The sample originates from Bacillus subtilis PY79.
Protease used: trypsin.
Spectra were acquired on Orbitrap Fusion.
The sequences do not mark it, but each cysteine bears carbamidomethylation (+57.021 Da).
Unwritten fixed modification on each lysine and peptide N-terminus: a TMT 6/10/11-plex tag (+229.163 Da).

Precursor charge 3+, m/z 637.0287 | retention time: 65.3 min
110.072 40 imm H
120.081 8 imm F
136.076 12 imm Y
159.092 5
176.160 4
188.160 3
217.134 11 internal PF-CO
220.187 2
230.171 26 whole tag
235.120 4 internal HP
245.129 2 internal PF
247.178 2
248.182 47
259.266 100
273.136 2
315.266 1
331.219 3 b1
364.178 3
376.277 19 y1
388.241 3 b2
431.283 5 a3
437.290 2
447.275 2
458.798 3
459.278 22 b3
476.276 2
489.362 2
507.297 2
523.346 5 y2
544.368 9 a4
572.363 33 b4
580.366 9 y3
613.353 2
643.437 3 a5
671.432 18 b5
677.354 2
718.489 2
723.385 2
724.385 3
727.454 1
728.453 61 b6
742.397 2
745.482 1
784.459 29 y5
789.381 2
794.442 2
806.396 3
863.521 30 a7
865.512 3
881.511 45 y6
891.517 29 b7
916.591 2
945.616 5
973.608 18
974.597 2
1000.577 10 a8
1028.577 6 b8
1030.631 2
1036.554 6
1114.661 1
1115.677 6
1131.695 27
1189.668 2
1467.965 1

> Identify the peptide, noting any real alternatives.
TGAIVGYHPFGGFK (confident, 99%)

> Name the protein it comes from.
1-pyrroline-5-carboxylate dehydrogenase 2 (putC, P94391), residues 475 to 488.

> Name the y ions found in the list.
y1, y2, y3, y5 and y6.

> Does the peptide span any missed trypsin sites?
None present.